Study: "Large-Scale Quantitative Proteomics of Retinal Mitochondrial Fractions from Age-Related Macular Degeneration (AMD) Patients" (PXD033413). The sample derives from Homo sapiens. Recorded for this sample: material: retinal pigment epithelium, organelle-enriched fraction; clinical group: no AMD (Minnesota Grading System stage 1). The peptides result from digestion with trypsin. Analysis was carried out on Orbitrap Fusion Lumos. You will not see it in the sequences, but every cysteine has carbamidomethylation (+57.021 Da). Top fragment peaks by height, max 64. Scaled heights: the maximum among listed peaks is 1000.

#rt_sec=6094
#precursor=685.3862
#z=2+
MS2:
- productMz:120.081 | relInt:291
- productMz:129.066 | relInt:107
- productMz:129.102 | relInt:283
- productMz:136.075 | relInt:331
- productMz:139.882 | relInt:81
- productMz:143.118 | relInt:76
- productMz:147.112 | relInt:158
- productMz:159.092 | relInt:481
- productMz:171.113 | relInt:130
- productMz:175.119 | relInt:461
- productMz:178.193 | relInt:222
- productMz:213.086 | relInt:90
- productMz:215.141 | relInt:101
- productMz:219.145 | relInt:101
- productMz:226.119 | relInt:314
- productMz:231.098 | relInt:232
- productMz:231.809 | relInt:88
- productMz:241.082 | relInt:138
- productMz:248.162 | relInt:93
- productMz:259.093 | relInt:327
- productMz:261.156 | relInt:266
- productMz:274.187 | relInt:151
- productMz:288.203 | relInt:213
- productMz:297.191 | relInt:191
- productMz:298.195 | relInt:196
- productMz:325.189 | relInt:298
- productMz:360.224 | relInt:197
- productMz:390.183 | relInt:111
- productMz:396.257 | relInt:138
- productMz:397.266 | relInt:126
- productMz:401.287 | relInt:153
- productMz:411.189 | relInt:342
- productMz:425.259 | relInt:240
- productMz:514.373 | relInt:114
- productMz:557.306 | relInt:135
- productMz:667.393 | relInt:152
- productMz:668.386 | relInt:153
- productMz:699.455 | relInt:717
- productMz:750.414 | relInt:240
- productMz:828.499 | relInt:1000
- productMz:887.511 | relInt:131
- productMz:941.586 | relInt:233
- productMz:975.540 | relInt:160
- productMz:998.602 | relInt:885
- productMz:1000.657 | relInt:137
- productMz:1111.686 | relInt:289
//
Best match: EELGLEGQLILR (confidence 99%)
Modifications: none | Molecular formula: C60H104N16O20 | Theoretical neutral mass: 1368.7613 Da | Mass error: -2.5 ppm | Intensity explained: 48% | Bonds covered: 9 of 11 | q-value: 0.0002 | Species: Homo sapiens | Precursor neutral mass: 1368.758 Da
Fragment ions: 828.499 y7, 998.602 y9, 699.455 y6, 175.119 y1, 411.189 b4-H2O, 259.093 b2, 1111.686 y10, 941.586 y8, 231.098 a2, 288.203 y2, 401.287 y3, 241.082 b2-H2O, 171.113 LG internal, 514.373 y4, 143.118 LG-CO internal